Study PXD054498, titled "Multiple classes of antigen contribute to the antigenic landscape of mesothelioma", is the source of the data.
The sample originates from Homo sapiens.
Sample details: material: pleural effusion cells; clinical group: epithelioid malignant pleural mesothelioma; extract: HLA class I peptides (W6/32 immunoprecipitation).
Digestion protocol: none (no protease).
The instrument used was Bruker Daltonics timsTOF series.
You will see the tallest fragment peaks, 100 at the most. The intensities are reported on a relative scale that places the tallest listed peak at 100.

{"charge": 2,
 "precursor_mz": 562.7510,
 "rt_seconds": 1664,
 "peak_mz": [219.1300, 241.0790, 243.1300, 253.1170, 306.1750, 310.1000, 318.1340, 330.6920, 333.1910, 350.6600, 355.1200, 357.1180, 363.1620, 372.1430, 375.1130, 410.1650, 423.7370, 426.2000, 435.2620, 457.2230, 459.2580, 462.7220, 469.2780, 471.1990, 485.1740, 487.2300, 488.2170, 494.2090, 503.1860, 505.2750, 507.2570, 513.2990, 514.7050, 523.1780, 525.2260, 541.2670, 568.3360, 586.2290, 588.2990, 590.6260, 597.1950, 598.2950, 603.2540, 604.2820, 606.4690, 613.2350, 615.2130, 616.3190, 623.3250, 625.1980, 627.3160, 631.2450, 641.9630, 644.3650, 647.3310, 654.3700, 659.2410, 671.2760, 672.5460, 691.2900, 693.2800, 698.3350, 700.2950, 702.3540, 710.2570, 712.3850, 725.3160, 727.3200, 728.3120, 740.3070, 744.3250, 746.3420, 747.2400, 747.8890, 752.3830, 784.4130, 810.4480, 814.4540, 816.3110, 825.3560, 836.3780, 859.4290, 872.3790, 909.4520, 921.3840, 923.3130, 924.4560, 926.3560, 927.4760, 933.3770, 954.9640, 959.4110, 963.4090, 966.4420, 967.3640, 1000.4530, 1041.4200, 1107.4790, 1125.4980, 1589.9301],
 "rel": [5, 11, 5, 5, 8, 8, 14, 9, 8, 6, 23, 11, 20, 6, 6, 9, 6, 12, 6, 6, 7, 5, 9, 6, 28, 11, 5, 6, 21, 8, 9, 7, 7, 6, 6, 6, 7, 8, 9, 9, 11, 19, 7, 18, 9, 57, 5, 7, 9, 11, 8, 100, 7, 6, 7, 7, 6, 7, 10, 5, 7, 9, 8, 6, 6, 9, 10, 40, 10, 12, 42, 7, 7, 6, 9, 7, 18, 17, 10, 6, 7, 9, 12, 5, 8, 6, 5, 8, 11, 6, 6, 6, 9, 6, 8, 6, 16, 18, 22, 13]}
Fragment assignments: 253.1170: y2 | 372.1430: b3 | 503.1860: b4 | 631.2450: b5 | 744.3250: b6 | 872.3790: b7 | 959.4110: b8 | 363.1620: y3-H2O | 241.0790: b2-NH3 | 355.1200: b3-NH3 | 485.1740: b4-H2O | 613.2350: b5-H2O | 603.2540: a5 | 487.2300: internal NMQI
Proposed sequence: QENMQIQSF
How sure: 99%
Competing matches: none
Monoisotopic mass: 1123.4968 Da | Precursor error: -8.3 ppm | Bonds covered: 6 of 8 | Neutral mass: 1123.487 Da